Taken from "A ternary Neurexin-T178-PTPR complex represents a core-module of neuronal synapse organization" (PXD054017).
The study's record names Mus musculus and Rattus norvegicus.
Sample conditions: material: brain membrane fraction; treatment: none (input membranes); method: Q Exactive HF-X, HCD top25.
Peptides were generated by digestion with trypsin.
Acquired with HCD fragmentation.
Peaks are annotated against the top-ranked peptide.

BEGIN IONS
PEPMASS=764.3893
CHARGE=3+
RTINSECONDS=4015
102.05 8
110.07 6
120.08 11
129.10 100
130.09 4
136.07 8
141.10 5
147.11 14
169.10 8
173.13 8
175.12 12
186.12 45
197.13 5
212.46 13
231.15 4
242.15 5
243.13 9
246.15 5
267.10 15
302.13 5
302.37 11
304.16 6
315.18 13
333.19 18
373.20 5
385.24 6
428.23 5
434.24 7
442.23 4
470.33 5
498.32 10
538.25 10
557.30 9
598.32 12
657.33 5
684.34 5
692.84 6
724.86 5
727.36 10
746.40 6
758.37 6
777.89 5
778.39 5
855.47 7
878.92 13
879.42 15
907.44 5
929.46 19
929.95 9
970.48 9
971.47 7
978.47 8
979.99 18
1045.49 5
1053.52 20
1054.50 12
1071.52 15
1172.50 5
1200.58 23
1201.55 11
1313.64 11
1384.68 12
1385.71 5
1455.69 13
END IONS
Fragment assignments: no assignments
Hits: none found
Observed mass: 2290.146 Da